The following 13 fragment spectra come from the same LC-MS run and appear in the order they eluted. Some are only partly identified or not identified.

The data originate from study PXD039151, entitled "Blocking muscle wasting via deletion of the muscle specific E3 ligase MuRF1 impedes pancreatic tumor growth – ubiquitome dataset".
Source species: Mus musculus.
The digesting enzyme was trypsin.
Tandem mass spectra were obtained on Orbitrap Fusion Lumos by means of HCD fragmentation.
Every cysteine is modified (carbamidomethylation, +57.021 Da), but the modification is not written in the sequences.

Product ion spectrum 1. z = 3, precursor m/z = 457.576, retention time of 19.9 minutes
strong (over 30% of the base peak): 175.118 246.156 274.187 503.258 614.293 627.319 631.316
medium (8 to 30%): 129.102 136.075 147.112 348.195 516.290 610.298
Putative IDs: {"AK(+114.04)AGGQLQNDVR": "90%"}
Elemental formula: C55H95N21O20; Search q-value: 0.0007; Source protein: Nebulin-related-anchoring protein (Nrap, Q80XB4); Measured neutral mass: 1369.706 Da
Fragment assignments:
* 274.187 = y2
* 631.316 = y5
* 627.319 = b6
* 503.258 = y4
* 614.293 = y5-NH3
* 175.118 = y1
* 610.298 = b6-NH3

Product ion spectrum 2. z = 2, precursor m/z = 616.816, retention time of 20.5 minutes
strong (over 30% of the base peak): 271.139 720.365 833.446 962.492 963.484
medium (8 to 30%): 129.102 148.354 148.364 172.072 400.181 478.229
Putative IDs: {"NGVEIK(+114.04)STDR": "99%"}
Elemental formula: C49H85N17O20; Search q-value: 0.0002; Source protein: Titin (Ttn, A2ASS6); Measured neutral mass: 1231.617 Da
Fragment assignments:
* 962.492 = y7
* 720.365 = y5
* 833.446 = y6
* 271.139 = b3
* 400.181 = b4
* 172.072 = b2
* 478.229 = y4

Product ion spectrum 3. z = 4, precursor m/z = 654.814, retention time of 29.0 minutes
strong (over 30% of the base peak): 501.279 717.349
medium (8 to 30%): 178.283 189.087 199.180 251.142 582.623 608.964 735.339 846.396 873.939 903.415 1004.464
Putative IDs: {"IISSHGCK(+114.04)VDNSSLTGESEPQTR": "60%", "something unlisted": "40%"}
Measured neutral mass: 2615.227 Da
Fragment assignments:
* 501.279 = y4
* 717.349 = y6
* 199.180 = a2
* 903.415 = y8
* 251.142 = y4 2+
* 1004.464 = y9
* 846.396 = y7

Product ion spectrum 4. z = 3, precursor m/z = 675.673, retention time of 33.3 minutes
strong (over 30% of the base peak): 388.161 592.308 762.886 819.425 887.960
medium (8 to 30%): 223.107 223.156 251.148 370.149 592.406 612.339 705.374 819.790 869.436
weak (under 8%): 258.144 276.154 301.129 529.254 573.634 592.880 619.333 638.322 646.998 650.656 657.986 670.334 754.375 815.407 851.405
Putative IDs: {"SYHIDADRVVYSTK(+114.04)EK": "95%"}
Elemental formula: C88H137N25O30; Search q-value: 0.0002; Source protein: AMP deaminase 1 (Ampd1, Q3V1D3); Measured neutral mass: 2023.997 Da
Fragment assignments:
* 592.308 = y14 3+
* 819.425 = y13 2+
* 762.886 = y12 2+
* 887.960 = y14 2+
* 388.161 = b3
* 223.107 = a2
* 705.374 = y11 2+
* 370.149 = b3-H2O
* 223.156 = internal HI-CO
* 869.436 = y6
* 612.339 = y9 2+
* 251.148 = internal HI
* 529.254 = b9 2+
* 301.129 = internal YH
* 754.375 = b13 2+
* 276.154 = y2
* 258.144 = y2-H2O
* 619.333 = y4

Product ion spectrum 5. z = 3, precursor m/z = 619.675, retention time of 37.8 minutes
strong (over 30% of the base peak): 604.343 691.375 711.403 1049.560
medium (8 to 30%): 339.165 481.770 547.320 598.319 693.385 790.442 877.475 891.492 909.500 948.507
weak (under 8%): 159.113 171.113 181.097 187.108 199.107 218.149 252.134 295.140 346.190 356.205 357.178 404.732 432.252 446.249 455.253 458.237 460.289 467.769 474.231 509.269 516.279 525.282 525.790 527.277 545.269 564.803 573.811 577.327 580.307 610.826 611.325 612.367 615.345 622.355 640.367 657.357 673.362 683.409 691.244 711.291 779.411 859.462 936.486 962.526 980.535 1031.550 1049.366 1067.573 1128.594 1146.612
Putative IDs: {"IPGTGTLAPTASVSGSK(+114.04)AK": "98%"}
Elemental formula: C79H137N23O28; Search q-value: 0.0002; Source protein: Reticulon-2 (Rtn2, O70622); Measured neutral mass: 1856.003 Da
Fragment assignments:
* 691.375 = y6
* 711.403 = b8
* 1049.560 = y10
* 604.343 = y5
* 877.475 = y8
* 790.442 = y7
* 891.492 = b10-H2O
* 693.385 = b8-H2O
* 948.507 = y9
* 547.320 = y4
* 909.500 = b10
* 640.367 = b7
* 516.279 = y10-H2O 2+
* 1067.573 = b12
* 980.535 = b11
* 525.282 = y10 2+
* 159.113 = internal SV-CO
* 527.277 = b6
* 573.811 = y11 2+
* 181.097 = internal PT-H2O
* 683.409 = a8
* 509.269 = b6-H2O
* 460.289 = y3
* 1031.550 = y10-H2O
* 673.362 = y6-H2O
* 1146.612 = y11
* 187.108 = internal SV
* 199.107 = internal PT
* 171.113 = internal PT-CO
* 622.355 = b7-H2O
* 357.178 = internal PTAS
* 218.149 = y2
* 564.803 = y11-H2O 2+
* 346.190 = y6 2+
* 458.237 = internal GSK(+114.04)A
* 1128.594 = y11-H2O
* 657.357 = y13-NH3 2+
* 859.462 = y8-H2O
* 962.526 = b11-H2O
* 474.231 = internal SGSK(+114.04)

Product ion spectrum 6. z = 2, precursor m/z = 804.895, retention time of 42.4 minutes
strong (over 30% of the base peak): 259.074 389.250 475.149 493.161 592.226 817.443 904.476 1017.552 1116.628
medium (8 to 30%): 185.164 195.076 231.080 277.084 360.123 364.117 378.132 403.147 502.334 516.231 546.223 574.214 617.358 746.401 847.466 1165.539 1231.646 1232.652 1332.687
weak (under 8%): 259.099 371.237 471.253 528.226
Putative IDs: {"(+42.01)-SM(+15.99)TDVLSAEDIK(+114.04)K": "90%", "(+42.01)-SM(+15.99)TDVLSAEDIKK(+114.04)": "5%"}
The peaks do not settle the modification site.
Elemental formula: C66H113N17O27S; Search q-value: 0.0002; Source protein: Parvalbumin alpha (Pvalb, P32848); Measured neutral mass: 1607.775 Da
Fragment assignments (top candidate):
* 904.476 = y7
* 259.074 = b2-H2O
* 1017.552 = y8
* 493.161 = b4
* 389.250 = y2
* 475.149 = b4-H2O
* 817.443 = y6
* 592.226 = b5
* 1116.628 = y9
* 1232.652 = y10 iso1
* 277.084 = b2
* 617.358 = y4
* 1231.646 = y10
* 502.334 = y3
* 1332.687 = y11
* 360.123 = b3-H2O
* 378.132 = b3
* 746.401 = y5
* 574.214 = b5-H2O
* 364.117 = internal M(+15.99)TD
* 403.147 = internal SAED
* 371.237 = y2-H2O
* 528.226 = b5-CH4SO
* 471.253 = internal DIK(+114.04)

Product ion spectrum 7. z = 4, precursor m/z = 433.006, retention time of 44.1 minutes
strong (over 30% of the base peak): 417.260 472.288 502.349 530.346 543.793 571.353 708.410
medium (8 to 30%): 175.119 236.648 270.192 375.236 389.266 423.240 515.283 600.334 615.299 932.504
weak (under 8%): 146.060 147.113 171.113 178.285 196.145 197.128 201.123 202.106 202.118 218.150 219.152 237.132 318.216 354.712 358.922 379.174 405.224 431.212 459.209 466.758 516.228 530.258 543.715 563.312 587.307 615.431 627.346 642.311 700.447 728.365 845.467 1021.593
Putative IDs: {"RIFILGPSHHVPLSR": "99%"}
Elemental formula: C80H129N25O18; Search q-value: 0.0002; Source protein: Protein MEMO1 (Memo1, Q91VH6); Measured neutral mass: 1727.995 Da
Fragment assignments:
* 530.346 = b4
* 417.260 = b3
* 543.793 = y10 2+
* 472.288 = y4
* 708.410 = y6
* 502.349 = a4
* 571.353 = y5
* 515.283 = y9 2+
* 423.240 = y7 2+
* 600.334 = y11 2+
* 389.266 = a3
* 175.119 = y1
* 270.192 = b2
* 236.648 = y4 2+
* 932.504 = y8
* 375.236 = y3
* 845.467 = y7
* 1021.593 = b9
* 379.174 = internal GPSH
* 237.132 = internal HV
* 354.712 = y6 2+
* 201.123 = internal LS
* 459.209 = internal PSHH
* 197.128 = internal VP
* 700.447 = b6
* 466.758 = y8 2+
* 171.113 = internal LG

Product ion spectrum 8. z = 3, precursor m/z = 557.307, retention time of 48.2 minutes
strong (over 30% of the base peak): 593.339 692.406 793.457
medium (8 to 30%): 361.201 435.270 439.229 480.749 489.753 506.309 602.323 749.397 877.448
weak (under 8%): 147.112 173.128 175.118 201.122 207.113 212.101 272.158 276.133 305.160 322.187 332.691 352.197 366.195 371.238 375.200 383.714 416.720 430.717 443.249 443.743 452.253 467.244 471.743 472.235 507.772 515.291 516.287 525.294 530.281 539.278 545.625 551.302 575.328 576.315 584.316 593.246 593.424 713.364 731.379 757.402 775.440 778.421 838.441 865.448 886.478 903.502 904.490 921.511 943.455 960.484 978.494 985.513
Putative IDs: {"KK(+114.04)GSSFQTVSALFR": "80%", "K(+114.04)KGSSFQTVSALFR": "15%"}
The peaks do not settle the modification site.
Measured neutral mass: 1668.899 Da
Fragment assignments (top candidate):
* 593.339 = y5
* 793.457 = y7
* 692.406 = y6
* 749.397 = b6
* 506.309 = y4
* 480.749 = b8-H2O 2+
* 602.323 = b5
* 877.448 = b7
* 489.753 = b8 2+
* 435.270 = y3
* 439.229 = b7 2+
* 921.511 = y8
* 978.494 = b8
* 960.484 = b8-H2O
* 904.490 = y8-NH3
* 175.118 = y1
* 173.128 = internal TV-CO
* 452.253 = y8-H2O 2+
* 322.187 = y2
* 551.302 = precursor-H2O 3+
* 584.316 = b5-H2O
* 371.238 = b2
* 903.502 = y8-H2O
* 305.160 = y2-NH3
* 375.200 = b6 2+
* 530.281 = b9-H2O 2+
* 731.379 = b6-H2O
* 201.122 = internal TV
* 775.440 = y7-H2O
* 515.291 = b4
* 276.133 = internal FQ
* 430.717 = b7-NH3 2+
* 576.315 = y5-NH3
* 366.195 = b6-H2O 2+
* 272.158 = internal SAL
* 575.328 = y5-H2O

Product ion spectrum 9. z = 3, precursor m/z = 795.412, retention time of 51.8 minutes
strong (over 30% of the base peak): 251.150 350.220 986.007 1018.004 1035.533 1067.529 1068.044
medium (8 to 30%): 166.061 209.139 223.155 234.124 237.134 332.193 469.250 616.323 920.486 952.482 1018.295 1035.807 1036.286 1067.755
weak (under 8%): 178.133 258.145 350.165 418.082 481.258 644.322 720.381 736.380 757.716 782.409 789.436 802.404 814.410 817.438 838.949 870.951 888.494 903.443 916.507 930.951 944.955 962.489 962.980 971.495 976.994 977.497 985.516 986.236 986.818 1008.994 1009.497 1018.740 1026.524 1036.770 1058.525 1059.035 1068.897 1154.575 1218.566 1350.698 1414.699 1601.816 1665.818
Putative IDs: {"LHVMYIGRPVPAM(+15.99)TWFHGQK": "99%"}
Elemental formula: C111H166N30O25S2; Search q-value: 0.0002; Source protein: Titin (Ttn, A2ASS6); Measured neutral mass: 2383.214 Da
Fragment assignments:
* 251.150 = b2
* 1035.533 = y18-CH4SO 2+
* 350.220 = b3
* 1067.529 = y18 2+
* 1018.004 = y17 2+
* 986.007 = y17-CH4SO 2+
* 332.193 = y3
* 223.155 = a2
* 952.482 = y16 2+
* 469.250 = y4
* 920.486 = y16-CH4SO 2+
* 209.139 = internal HV-CO
* 237.134 = internal HV
* 616.323 = y5
* 870.951 = y15 2+
* 757.716 = y19 3+
* 1218.566 = y10
* 1154.575 = y10-CH4SO
* 1009.497 = y17-NH3 2+
* 1059.035 = y18-NH3 2+
* 814.410 = y14 2+
* 838.949 = y15-CH4SO 2+
* 802.404 = y6
* 481.258 = b4
* 1058.525 = y18-H2O 2+
* 644.322 = b5
* 1350.698 = y12-CH4SO
* 1008.994 = y17-H2O 2+
* 782.409 = y14-CH4SO 2+
* 903.443 = y7
* 1414.699 = y12
* 258.145 = y2-NH3

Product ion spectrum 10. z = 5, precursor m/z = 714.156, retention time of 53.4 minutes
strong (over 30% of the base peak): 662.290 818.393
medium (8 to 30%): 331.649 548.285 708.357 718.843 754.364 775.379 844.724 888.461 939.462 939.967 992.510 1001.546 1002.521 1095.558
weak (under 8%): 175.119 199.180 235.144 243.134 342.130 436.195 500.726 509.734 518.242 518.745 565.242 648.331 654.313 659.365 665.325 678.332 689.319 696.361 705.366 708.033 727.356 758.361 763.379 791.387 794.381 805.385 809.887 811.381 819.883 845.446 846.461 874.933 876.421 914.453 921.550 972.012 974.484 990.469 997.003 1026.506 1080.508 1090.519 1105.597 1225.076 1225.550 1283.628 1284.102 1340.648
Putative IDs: {"KAMKDGVHDIPEDAQLETAENSSVIIIPECTR": "90%"}
Elemental formula: C150H248N42O54S2; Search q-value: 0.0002; Source protein: Titin (Ttn, A2ASS6); Measured neutral mass: 3565.744 Da
Fragment assignments:
* 662.290 = y5
* 818.393 = b15 2+
* 775.379 = y6
* 888.461 = y7
* 718.843 = b13 2+
* 939.967 = b17 2+ iso1
* 754.364 = b14 2+
* 1001.546 = y8
* 331.649 = y5 2+
* 939.462 = b17 2+
* 1095.558 = b10
* 548.285 = b10 2+
* 874.933 = b16 2+
* 758.361 = y6-NH3
* 654.313 = internal PEDAQL
* 1225.076 = b23-H2O 2+
* 1225.550 = b23-NH3 2+
* 1283.628 = b24 2+
* 342.130 = internal PED
* 243.134 = internal LE
* 436.195 = y3
* 809.887 = b15-NH3 2+
* 175.119 = y1
* 565.242 = y4

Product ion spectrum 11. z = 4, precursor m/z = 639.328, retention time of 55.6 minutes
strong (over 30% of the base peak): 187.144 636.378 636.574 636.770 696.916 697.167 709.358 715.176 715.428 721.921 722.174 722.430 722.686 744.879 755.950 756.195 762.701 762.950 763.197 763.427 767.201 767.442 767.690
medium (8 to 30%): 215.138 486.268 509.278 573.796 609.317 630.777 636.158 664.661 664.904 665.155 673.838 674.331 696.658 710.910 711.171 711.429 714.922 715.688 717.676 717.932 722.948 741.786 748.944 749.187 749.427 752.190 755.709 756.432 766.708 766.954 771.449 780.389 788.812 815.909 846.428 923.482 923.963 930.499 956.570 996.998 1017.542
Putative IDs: {"TLAYLFSGAAAAAEAESGGGGGK(+114.04)KGAK": "40%", "TLAYLFSGAAAAAEAESGGGGGKK(+114.04)GAK": "35%", "TLAYLFSGAAAAAEAESGGGGGKKGAK(+114.04)": "15%"}
The peaks do not settle the modification site.
Source protein: Myosin-1 (Myh1, Q5SX40); Measured neutral mass: 2553.283 Da
Fragment assignments (top candidate):
* 744.879 = y16 2+
* 709.358 = y15 2+
* 187.144 = a2
* 780.389 = y17 2+
* 609.317 = y13 2+
* 673.838 = y14 2+
* 815.909 = y18 2+
* 1017.542 = y11
* 215.138 = b2
* 509.278 = y11 2+
* 573.796 = y12 2+
* 930.499 = y10
* 996.998 = y22 2+

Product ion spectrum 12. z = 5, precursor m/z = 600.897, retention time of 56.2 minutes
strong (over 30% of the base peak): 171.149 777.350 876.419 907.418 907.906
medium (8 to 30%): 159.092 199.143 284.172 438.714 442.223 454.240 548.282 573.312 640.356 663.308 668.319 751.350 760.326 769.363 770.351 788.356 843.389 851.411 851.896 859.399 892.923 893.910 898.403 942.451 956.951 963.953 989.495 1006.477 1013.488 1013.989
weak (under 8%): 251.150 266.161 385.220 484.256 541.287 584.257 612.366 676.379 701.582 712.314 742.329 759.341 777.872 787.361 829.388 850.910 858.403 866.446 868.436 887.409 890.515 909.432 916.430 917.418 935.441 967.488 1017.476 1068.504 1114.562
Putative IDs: {"VVGRPMPETFWFHNGQQIVNDYTHK": "99%"}
Elemental formula: C137H198N38O37S; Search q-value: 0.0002; Source protein: Titin (Ttn, A2ASS6); Measured neutral mass: 2999.449 Da
Fragment assignments:
* 777.350 = y6
* 876.419 = y7
* 171.149 = a2
* 942.451 = b16 2+
* 663.308 = y5
* 1006.477 = b17 2+
* 989.495 = y8
* 640.356 = b6
* 548.282 = y4
* 760.326 = y6-NH3
* 199.143 = b2
* 159.092 = Imm-W
* 284.172 = y2
* 442.223 = internal GRPM
* 851.411 = y14 2+ iso1
* 859.399 = y7-NH3
* 438.714 = y7 2+
* 850.910 = y14 2+
* 866.446 = b8
* 967.488 = b9
* 759.341 = y6-H2O
* 935.441 = y15-NH3 2+
* 858.403 = y7-H2O
* 1114.562 = b10
* 612.366 = a6
* 484.256 = b9 2+
* 1017.476 = y16 2+
* 385.220 = y3
* 266.161 = y2-H2O

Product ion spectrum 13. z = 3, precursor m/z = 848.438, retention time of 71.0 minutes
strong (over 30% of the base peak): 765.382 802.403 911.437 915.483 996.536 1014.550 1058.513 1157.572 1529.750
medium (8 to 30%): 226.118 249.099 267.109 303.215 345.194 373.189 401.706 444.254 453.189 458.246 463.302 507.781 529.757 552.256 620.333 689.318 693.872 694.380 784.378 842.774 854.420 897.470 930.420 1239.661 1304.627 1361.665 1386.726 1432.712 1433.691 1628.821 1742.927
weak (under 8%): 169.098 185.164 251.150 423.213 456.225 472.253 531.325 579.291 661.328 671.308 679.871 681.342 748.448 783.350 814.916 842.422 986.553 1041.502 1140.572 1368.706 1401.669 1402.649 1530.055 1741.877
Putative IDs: {"EHWVHILVPAGFVFGCYLDRK": "99%"}
Elemental formula: C121H175N31O28S; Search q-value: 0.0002; Source protein: NADH dehydrogenase [ubiquinone] 1 beta subcomplex subunit 1 (Ndufb1, P0DN34); Measured neutral mass: 2542.292 Da
Fragment assignments:
* 1058.513 = y8
* 1014.550 = b8
* 1529.750 = y13
* 911.437 = y7
* 765.382 = y13 2+
* 996.536 = y17 2+
* 1157.572 = y9
* 915.483 = b7
* 802.403 = b6
* 689.318 = b5
* 453.189 = b3
* 267.109 = b2
* 303.215 = y2
* 226.118 = internal PAG
* 694.380 = y5
* 1361.665 = y11
* 620.333 = b11 2+
* 1239.661 = b11
* 854.420 = y6
* 507.781 = b8 2+
* 529.757 = y8 2+
* 897.470 = b7-H2O
* 463.302 = internal VHIL
* 373.189 = internal PAGF
* 552.256 = b4
* 458.246 = b7 2+
* 784.378 = b6-H2O
* 401.706 = b6 2+
* 1386.726 = b12
* 1432.712 = y12
* 693.872 = b12 2+
* 1628.821 = y14
* 1304.627 = y10
* 249.099 = b2-H2O
* 842.774 = precursor-NH3 3+
* 251.150 = internal HI
* 671.308 = b5-H2O
* 986.553 = a8
* 1741.877 = y15
* 472.253 = internal PAGFV
* 169.098 = internal PA
* 531.325 = y4
* 1041.502 = y8-NH3
* 681.342 = y11 2+
* 814.916 = y14 2+
* 842.422 = precursor-H2O 3+
* 456.225 = y7 2+
* 579.291 = y9 2+
* 1368.706 = b12-H2O
* 423.213 = internal HWV
* 1140.572 = y9-NH3